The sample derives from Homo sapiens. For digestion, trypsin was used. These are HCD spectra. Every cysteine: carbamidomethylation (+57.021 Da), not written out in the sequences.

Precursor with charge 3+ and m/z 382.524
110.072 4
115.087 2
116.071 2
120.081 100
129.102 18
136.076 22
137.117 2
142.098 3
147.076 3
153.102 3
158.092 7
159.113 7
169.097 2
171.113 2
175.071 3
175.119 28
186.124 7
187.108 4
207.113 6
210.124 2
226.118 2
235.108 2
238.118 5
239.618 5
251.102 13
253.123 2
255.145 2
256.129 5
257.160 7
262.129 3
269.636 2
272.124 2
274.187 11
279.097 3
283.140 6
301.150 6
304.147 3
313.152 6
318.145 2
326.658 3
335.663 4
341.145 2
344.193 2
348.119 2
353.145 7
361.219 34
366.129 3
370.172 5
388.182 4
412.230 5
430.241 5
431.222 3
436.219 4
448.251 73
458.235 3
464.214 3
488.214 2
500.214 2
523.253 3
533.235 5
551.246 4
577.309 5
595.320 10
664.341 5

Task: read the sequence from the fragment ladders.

At charge 3+, a precursor m/z of 382.524 gives a neutral mass of 1144.550 Da.

The y ladder begins at 19.018 (water plus a proton) and is read from the C-terminus:
y1 175.119: +156.101 = R
y2 274.187: +99.068 = V
y3 361.219: +87.032 = S
y4 448.251: +87.032 = S
y5 595.320: +147.069 = F
Remainder from the last y ion to MH+: 550.24 = residues left unassigned

b-ion series, N-terminus onward, starting at 1.007 (a proton):
b2 186.124: +185.117 = maybe G + K; order not shown
b3 301.150: +115.026 = D
b4 464.214: +163.064 = Y
b5 551.246: +87.032 = S

So far the sequence reads (185.117 Da)DYSFSSVR, with masses in place of the unread parts.

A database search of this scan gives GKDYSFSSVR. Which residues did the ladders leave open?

Gap 185.117 -> GK (185.116)
Total: 1144.551 Da calculated, 1144.550 Da from the precursor.

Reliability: firm
Assigned peaks: y1 = 175.119, y2 = 274.187, y3 = 361.219, y4 = 448.251, y5 = 595.320, b2 = 186.124, b3 = 301.150, b4 = 464.214, b5 = 551.246, y1-NH3 = 158.092, y2-NH3 = 257.160, y3-NH3 = 344.193, y4-H2O = 430.241, y4-NH3 = 431.222, y5-H2O = 577.309, y6-H2O = 664.341, b2-NH3 = 169.097, b3-H2O = 283.140, b5-H2O = 533.235, b6-NH3++ = 341.145, a4 = 436.219, a5 = 523.253, internal SS-CO = 147.076, internal SV-CO = 159.113, internal SS = 175.071, internal SV = 187.108, internal SF-CO = 207.113, internal SF = 235.108, internal YS = 251.102, internal DY = 279.097, internal DYS-H2O = 348.119, internal DYS = 366.129, immonium F = 120.081, immonium Y = 136.076